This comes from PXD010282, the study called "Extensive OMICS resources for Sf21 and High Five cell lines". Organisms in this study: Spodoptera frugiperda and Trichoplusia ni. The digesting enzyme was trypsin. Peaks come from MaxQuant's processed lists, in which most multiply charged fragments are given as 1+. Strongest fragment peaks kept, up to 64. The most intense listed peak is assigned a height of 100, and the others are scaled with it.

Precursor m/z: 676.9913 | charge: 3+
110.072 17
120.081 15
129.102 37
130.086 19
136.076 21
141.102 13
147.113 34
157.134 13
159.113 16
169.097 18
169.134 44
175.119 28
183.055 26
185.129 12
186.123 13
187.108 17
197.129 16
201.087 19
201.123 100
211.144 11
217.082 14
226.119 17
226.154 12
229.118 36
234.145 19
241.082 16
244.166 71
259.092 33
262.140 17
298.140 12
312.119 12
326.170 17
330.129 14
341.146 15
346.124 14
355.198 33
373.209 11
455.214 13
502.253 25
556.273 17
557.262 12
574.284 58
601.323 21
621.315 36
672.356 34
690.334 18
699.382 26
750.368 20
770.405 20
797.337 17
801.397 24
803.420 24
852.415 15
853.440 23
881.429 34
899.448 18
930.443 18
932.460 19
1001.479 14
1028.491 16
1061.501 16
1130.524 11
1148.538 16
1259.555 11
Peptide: none found